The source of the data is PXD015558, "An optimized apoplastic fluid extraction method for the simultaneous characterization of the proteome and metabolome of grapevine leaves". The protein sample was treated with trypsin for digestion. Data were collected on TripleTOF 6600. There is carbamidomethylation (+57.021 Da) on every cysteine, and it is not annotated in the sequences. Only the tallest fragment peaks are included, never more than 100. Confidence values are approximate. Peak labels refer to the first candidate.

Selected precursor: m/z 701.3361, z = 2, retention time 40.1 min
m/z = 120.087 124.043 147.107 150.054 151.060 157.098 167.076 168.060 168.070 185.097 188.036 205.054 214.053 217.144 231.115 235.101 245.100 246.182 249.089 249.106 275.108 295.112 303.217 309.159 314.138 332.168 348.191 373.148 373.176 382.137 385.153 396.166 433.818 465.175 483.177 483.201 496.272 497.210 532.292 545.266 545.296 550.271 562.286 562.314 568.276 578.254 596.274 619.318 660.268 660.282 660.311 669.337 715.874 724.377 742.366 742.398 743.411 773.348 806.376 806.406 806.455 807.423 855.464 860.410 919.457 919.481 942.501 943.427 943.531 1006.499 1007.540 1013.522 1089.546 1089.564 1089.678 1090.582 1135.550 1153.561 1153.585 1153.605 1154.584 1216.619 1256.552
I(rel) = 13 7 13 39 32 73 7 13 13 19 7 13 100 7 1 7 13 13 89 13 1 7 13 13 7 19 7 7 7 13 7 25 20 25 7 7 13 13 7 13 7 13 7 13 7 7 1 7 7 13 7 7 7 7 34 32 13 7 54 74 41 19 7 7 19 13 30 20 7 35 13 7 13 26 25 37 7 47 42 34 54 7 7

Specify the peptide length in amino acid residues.
It contains 12 residues.

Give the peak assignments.
y2: 246.182
y5: 562.314
y7: 806.376
y8: 919.481
y9: 1006.499
y10: 1153.585
b2: 249.089
b3: 396.166
b4: 483.201
b5: 596.274
y5-NH3: 545.266
y7-CH4SO: 742.398
y9-CH4SO: 942.501
y10-H2O: 1135.550
y10-H2O++: 568.276
b2-CH4SO: 185.097
b3-CH4SO: 332.168
b4-H2O: 465.175
b5-H2O: 578.254
precursor-CH4SO++: 669.337
FSL internal: 348.191
PM(ox)QMGV internal: 660.282
y7-CH4SO isotope: 743.411
y10 isotope: 1154.584

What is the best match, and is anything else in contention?
TM(ox)FSLPM(ox)QMGVK
Probability: 0.90
Close rivals: TM(ox)FSLPMQM(ox)GVK, probability 0.10

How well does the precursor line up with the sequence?
Against the calculated m/z of 701.3324, the error is +5.3 ppm.